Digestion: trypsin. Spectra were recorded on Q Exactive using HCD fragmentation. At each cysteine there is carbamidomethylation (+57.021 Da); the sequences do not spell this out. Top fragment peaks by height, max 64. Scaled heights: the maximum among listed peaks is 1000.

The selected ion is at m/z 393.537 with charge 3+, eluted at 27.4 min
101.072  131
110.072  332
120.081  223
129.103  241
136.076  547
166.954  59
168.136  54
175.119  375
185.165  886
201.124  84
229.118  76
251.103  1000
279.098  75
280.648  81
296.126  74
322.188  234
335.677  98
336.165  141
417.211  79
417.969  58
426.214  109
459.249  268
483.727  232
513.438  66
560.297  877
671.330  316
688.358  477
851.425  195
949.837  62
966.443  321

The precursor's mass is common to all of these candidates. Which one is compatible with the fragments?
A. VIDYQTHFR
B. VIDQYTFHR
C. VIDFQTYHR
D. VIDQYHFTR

Choice A, VIDYQTHFR.

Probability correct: 0.99
Fragment assignments: 101.072 Q immonium; 110.072 H immonium; 120.081 F immonium; 136.076 Y immonium; 175.119 y1; 185.165 a2; 201.124 internal ID-CO; 229.118 internal ID; 251.103 internal DY-CO; 279.098 internal DY; 280.648 y4²⁺; 322.188 y2; 335.677 y5-H2O²⁺; 336.165 y5-NH3²⁺; 417.211 y6-H2O²⁺; 426.214 y6²⁺; 459.249 y3; 483.727 y7²⁺; 560.297 y4; 671.330 y5-NH3; 688.358 y5; 851.425 y6; 966.443 y7